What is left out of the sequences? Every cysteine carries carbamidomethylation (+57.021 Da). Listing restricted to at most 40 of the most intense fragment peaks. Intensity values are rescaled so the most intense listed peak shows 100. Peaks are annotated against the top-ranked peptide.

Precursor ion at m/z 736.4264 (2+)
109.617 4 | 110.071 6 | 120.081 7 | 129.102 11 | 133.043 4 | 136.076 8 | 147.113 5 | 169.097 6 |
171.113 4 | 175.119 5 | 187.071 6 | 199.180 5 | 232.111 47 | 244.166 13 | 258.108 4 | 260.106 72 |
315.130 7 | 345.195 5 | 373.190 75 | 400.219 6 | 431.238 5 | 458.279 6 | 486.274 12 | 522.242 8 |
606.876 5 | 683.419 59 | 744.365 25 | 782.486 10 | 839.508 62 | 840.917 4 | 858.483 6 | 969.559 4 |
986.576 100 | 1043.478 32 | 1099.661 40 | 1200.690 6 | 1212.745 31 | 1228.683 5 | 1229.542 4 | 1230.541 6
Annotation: y(1) +K 147.113; y(2) +P 244.166; y(6) 683.419; y(7) +V 782.486; y(8) +G 839.508; y(9) +F 986.576; y(10) +I 1099.661; y(11) +L 1212.745; y(11)^2 606.876; b(2) +CV 260.106; b(3) +L 373.190; b(4) +I 486.274; b(11) 1228.683; y(1)-H2O 129.102; y(9)-NH3 969.559; a(1) 133.043; a(2) 232.111; a(3) 345.195; a(4) 458.279; a(11) 1200.690; imm(F) 120.081
ID: CVLIFGVPSRVPK, firm, 99%
Modifications: only the fixed ones
Molecular formula: C68H114N18O16S
Calculated mass: 1470.8381 Da
Bonds covered: 8 of 12
Source protein: Delta-aminolevulinic acid dehydratase (ALAD, P13716)
Protein positions: 75-87
Protein's organism: Homo sapiens
Neutral mass: 1470.838 Da
Order not shown by the fragments: C1-V2, P8-V11

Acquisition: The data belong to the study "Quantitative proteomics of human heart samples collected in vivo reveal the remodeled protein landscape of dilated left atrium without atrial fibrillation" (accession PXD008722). The sample was prepared from Homo sapiens. Experimental condition: material: right atrium biopsy; clinical group: mitral valve regurgitation; fraction: 7. Protease: trypsin. Recorded with HCD fragmentation (instrument: Q Exactive).